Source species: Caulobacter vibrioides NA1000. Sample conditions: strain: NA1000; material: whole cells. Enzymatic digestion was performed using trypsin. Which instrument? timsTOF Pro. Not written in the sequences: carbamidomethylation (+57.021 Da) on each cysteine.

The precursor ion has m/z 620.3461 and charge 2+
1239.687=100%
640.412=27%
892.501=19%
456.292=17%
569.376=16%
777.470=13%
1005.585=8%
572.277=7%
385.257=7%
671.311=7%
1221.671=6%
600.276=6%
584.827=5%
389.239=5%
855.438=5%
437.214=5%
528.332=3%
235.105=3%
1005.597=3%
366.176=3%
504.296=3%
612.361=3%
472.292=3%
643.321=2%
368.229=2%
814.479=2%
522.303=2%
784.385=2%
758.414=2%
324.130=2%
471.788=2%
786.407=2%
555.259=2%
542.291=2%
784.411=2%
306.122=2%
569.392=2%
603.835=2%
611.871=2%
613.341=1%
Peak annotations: 385.257 -> y3 +PLR | 456.292 -> y4 +A | 569.376 -> y5 +I | 640.412 -> y6 +A | 777.470 -> y7 +H | 389.239 -> y7^2 | 892.501 -> y8 +D | 1005.585 -> y9 +L | 584.827 -> y10^2 +Y | 235.105 -> b2 +AY | 600.276 -> b5 +LDH | 671.311 -> b6 +A | 855.438 -> b8 +IA | 368.229 -> y3-17 | 643.321 -> a6 | 1239.687 -> precursor | 324.130 -> int DHA | 366.176 -> int LDH | 437.214 -> int LDHA
Potential peptides:
1. AYLDHAIAPLR, firm, 99%
Modifications: none | Precursor mass error: +0.4 ppm | Share of listed intensity explained: 82% | Backbone bonds with an ion: 8 of 10 | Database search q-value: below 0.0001 | Protein match: NTF2 superfamily protein (CCNA_01267, A0A0H3C7J4) | Location: 52-62 | Observed mass: 1238.678 Da | Residues the ladder does not order: P9-R11